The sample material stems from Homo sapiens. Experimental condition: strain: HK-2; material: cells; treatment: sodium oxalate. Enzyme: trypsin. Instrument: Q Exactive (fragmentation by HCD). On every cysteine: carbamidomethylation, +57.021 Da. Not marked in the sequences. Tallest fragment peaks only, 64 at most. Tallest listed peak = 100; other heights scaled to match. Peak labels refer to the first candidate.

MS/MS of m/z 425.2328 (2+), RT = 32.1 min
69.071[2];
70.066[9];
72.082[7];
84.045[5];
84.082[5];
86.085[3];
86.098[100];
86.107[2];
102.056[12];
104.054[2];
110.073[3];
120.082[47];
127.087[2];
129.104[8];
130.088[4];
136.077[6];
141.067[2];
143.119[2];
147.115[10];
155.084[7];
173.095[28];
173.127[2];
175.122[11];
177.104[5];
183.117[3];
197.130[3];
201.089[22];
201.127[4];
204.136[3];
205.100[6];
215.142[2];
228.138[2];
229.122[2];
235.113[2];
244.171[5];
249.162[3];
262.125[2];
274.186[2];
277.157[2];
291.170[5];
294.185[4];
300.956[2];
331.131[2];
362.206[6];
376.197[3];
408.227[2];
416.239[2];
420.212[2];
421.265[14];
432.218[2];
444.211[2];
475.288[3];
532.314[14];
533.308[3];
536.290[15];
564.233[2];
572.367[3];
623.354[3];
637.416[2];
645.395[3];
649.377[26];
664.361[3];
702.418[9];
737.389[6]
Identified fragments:
84.045: imm. E-H2O
84.082: imm. K-NH3
86.098: imm. L/I
102.056: a1
120.082: imm. F
129.104: y1-H2O
130.088: y1-NH3
147.115: y1
173.095: a2
201.089: b2
277.157: y2-NH3
294.185: y2
408.227: y3
536.290: y4
649.377: y5
Peptide: EAIQNFK
Conf.: 95%
Close rivals: none in contention
Molecular formula: C38H60N10O12
Error: +13.9 ppm
Intensity explained: 60%
Bonds covered: 5 of 6
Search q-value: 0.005
Protein: Transcription elongation regulator 1 (TCERG1, O14776)
Location: 898-904
Observed mass: 848.451 Da
Peptide ends: one end was not made by the enzyme
Stretches of unproven order: E1-A2